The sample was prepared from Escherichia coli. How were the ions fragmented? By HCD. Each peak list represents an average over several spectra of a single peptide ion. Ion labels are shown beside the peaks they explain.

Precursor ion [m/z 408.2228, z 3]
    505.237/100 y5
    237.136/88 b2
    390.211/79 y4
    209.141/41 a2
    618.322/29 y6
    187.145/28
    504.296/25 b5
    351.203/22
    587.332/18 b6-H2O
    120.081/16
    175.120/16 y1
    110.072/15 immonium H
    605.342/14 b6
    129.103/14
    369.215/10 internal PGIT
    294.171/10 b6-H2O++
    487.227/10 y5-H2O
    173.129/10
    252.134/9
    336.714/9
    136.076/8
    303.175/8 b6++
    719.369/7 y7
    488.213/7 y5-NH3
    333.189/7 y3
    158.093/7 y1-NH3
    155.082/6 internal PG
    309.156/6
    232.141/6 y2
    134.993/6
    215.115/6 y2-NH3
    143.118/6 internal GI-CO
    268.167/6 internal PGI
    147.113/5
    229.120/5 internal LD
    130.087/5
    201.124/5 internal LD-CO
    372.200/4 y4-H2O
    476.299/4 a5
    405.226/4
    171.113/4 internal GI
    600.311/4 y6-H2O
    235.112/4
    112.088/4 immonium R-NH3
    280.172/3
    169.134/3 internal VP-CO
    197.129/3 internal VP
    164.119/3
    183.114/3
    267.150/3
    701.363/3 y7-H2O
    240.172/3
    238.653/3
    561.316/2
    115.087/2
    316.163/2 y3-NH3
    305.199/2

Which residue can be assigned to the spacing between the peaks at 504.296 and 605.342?
It works out to 101.046, which fits threonine (T) (residue mass 101.048).

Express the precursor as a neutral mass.
The calculation (m/z − 1.00728) × 3 returns 1221.647 Da.

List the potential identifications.
HVPGITLDGTGR (confidence 0.99)